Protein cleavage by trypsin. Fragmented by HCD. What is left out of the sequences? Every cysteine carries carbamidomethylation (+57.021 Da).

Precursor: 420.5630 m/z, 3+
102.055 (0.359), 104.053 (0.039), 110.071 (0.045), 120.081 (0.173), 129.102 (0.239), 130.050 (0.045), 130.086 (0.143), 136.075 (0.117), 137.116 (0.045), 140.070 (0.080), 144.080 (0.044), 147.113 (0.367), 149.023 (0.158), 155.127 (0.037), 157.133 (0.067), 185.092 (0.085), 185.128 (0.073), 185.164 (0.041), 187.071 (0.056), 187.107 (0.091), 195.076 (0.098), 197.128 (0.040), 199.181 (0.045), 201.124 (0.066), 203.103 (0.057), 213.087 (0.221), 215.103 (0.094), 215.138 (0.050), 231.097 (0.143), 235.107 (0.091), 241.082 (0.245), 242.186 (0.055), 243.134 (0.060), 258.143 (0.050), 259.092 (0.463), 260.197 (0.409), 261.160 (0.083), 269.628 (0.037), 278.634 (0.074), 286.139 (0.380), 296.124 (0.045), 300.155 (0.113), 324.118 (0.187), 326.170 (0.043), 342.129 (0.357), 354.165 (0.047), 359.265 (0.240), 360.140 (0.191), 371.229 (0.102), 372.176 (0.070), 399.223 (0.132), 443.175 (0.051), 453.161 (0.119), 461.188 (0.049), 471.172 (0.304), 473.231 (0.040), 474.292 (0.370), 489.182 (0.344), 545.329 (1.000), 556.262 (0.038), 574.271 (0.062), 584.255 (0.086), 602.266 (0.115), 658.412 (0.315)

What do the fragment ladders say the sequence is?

The neutral mass of the precursor (m/z 420.5630, 3+) is 1258.667 Da.

y-ion ladder, read starting at the C-terminus, from H2O plus a proton (19.018):
y1 147.113: +128.095 = K
y2 260.197: +113.084 = L/I
y3 359.265: +99.068 = V
y4 474.292: +115.027 = D
y5 545.329: +71.037 = A
y6 658.412: +113.083 = L/I
Mass difference, last y ion to MH+: 601.26 = an unresolved gap

b ions in order from the N-terminus, measured from a proton (1.007):
b2 231.097: +230.090 = a gap (could be E + T, or M + V, in either order)
b3 360.140: +129.043 = E
b4 489.182: +129.042 = E
b5 602.266: +113.084 = L/I

The steps fix (230.090 Da)EELLADVLK, where a mass stands for residues that they leave open. Read L as L or I.

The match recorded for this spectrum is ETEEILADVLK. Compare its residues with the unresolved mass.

- ET: calculated 230.090, observed 230.090
Total: 1258.666 Da calculated, 1258.667 Da from the precursor.

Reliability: confident
Peak annotations:
102.055,a1
129.102,y1-H2O
130.086,y1-NH3
147.113,y1
157.133,internal LA-CO
185.128,internal LA
187.071,internal AD
187.107,internal DV-CO
203.103,a2
213.087,b2-H2O
215.103,internal DV
215.138,internal EI-CO
231.097,b2
241.082,internal EE-H2O
242.186,y2-H2O
243.134,internal EI
259.092,internal EE
260.197,y2
286.139,internal ADV
300.155,internal LAD
342.129,b3-H2O
354.165,internal EEI-H2O
359.265,y3
360.140,b3
372.176,internal EEI
399.223,internal LADV
461.188,a4
471.172,b4-H2O
474.292,y4
489.182,b4
545.329,y5
574.271,a5
584.255,b5-H2O
602.266,b5
658.412,y6